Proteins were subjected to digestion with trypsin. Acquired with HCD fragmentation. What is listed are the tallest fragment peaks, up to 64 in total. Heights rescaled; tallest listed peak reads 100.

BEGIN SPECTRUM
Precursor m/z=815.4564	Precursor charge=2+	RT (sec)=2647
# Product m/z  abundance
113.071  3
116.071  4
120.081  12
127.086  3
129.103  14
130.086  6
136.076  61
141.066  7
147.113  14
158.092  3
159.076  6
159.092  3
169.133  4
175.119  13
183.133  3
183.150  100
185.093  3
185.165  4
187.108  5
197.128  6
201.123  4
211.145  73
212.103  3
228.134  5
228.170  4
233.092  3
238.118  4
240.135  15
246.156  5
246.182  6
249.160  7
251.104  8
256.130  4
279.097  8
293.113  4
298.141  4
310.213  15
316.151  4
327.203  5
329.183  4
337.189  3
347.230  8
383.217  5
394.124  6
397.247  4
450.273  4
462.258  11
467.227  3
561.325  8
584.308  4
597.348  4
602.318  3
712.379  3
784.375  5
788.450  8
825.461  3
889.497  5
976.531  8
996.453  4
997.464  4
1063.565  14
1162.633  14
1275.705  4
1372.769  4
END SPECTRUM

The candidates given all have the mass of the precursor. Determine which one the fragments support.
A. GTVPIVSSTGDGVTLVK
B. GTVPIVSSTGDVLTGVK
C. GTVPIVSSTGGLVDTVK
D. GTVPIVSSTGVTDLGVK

Best fit: C

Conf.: near certain
Fragment matches: int VPI 310.213, b3-H2O 240.135, y1 147.113, y11 1063.565, y12 1162.633, y1-H2O 129.103, y4 462.258, y3 347.230, y5 561.325, y10 976.531, y8 788.450, b2-H2O 141.066, b2 159.076, y1-NH3 130.086, y2 246.182, y9 889.497, int GGL 228.134, int GGLV 327.203, y2-H2O 228.170, y14 1372.769, int PIVS 397.247, int VDT-H2O 298.141, int VDT 316.151, y13 1275.705, int TGGL 329.183, b5-H2O 450.273, b4-H2O 337.189